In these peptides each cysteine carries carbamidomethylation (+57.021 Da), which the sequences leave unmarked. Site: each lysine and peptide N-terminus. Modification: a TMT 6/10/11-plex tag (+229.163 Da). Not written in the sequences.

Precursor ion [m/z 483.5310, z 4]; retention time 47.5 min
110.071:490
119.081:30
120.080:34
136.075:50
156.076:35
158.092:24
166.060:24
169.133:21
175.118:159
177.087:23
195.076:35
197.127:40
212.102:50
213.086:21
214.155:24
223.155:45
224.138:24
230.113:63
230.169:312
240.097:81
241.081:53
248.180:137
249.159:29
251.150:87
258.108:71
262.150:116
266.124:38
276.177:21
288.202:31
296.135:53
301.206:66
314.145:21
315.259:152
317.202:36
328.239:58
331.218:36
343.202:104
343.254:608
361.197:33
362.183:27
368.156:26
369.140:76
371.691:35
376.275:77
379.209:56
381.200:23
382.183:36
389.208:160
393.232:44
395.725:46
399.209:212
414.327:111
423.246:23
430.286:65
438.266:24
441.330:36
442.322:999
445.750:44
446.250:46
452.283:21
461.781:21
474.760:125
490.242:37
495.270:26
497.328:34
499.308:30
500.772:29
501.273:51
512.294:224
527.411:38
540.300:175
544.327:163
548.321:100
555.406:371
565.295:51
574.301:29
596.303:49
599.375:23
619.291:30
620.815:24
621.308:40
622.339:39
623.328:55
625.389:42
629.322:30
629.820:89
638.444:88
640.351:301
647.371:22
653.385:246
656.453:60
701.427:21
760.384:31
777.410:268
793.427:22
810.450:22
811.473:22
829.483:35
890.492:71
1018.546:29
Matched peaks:
110.071  Imm-H
158.092  y1-17
175.118  y1
212.102  internal TQ-18
223.155  internal LH-28
230.113  internal TQ
230.169  intact tag
240.097  internal QE-18
251.150  internal LH
258.108  internal QE
262.150  y2
266.124  internal HQ
315.259  a1
343.254  b1
379.209  internal QLH
381.200  y3-18
382.183  y3-17
389.208  y6(2+)
399.209  y3
414.327  a2
442.322  b2
445.750  y7(2+)
446.250  y7(2+)+i
495.270  y4-17
500.772  y8-18(2+)
512.294  y4
527.411  a3
555.406  b3
565.295  y9-18(2+)
574.301  y9(2+)
622.339  y5-18
623.328  y5-17
629.322  y10-18(2+)
629.820  y10-17(2+)
638.444  b4-18
640.351  y5
656.453  b4
760.384  y6-17
777.410  y6
890.492  y7
1018.546  y8
Call: LVLTQEQLHQLHSR
Probability: 0.99
Not ruled out: -
Mods: only the fixed ones; Chemical formula: C82[13C]4H144N25[15N]O24; Mass error: -0.1 ppm; Order not fixed by the main ion series: none

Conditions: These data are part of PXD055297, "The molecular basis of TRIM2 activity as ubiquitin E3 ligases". Species listed for the study: Homo sapiens and Mus musculus. Experimental condition: method: TMT isobaric labelling, high pH reversed-phase fractionation, nanoLC-MS/MS DDA; fraction: fraction 3. Enzyme: trypsin. The experiment used HCD for fragmentation.